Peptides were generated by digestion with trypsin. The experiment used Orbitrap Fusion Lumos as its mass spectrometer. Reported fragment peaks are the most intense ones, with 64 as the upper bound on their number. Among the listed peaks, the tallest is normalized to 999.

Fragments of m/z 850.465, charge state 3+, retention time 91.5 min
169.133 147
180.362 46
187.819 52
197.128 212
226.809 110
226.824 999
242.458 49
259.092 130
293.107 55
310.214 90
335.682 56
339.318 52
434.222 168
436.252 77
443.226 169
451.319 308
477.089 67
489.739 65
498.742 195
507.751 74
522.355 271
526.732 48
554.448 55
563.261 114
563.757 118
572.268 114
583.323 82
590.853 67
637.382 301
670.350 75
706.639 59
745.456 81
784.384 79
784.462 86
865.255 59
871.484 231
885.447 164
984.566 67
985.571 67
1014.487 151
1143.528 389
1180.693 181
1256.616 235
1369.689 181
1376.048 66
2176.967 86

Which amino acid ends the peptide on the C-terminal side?
Lysine (K).

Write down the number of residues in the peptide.
17 amino acid residues.

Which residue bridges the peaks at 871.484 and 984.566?
The gap comes to 113.082. The residue that fits is leucine or isoleucine (L/I), residue mass 113.084.

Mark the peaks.
451.319 [y1 +K(tmtpro)] | 522.355 [y2 +A] | 637.382 [y3 +N(deam)] | 784.462 [y4 +F] | 871.484 [y5 +S] | 984.566 [y6 +I] | 1180.693 [y8 +PV] | 590.853 [y8^2] | 436.252 [b1 +(tmtpro)-M] | 583.323 [b2 +F] | 670.350 [b3 +S] | 885.447 [b5 +NT] | 1014.487 [b6 +E] | 1143.528 [b7 +E] | 1256.616 [b8 +L] | 1369.689 [b9 +L] | 169.133 [PV-CO internal] | 197.128 [PV internal] | 259.092 [EE internal] | 310.214 [LPV internal] | 985.571 [y6 iso1]

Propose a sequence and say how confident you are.
(tmtpro)-MFSNTEELLPVISFN(deam)AK(tmtpro), probability 99%

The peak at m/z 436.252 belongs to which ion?
The peak at m/z 436.252 is b1: the first residue (M), charge 1+.